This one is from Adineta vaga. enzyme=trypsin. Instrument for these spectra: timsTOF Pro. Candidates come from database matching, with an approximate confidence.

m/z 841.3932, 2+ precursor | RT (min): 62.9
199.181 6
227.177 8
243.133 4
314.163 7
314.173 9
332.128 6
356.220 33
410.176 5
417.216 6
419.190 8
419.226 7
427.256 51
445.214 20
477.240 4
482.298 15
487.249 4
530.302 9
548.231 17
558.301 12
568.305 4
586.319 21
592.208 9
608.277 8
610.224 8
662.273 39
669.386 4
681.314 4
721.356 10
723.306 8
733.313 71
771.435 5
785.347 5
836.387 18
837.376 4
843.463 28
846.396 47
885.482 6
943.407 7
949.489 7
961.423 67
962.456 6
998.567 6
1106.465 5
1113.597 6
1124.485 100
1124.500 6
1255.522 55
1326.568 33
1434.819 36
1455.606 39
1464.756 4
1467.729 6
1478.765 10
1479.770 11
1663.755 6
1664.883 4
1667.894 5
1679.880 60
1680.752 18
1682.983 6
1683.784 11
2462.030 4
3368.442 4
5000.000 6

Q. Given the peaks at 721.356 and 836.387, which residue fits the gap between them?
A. The difference is 115.031, which corresponds to aspartate (D), residue mass 115.027.

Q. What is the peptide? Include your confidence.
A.
#1 IIEAMYDLANEEDR (confidence 99%)

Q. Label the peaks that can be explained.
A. 1124.485 is y9, 733.313 is y6, 961.423 is y8, 1255.522 is y10, 427.256 is b4, 846.396 is y7, 662.273 is y5, 1455.606 is y12, 356.220 is b3, 1326.568 is y11, 445.214 is int IEAM, 836.387 is b7, 548.231 is y4, 558.301 is b5, 721.356 is b6, 530.302 is a5, 314.173 is int IEA, 227.177 is b2, 419.190 is y3, 943.407 is y8-18, 332.128 is int EAM, 199.181 is a2, 1106.465 is y9-18, 243.133 is int IE
Probable second peptide in the scan: SIAFFDINGKPIGDGK/2 at m/z 839.95, with 586.319 is y6, 771.435 is y8, 885.482 is y9, 998.567 is y10, 1113.597 is y11, 1478.765 is y14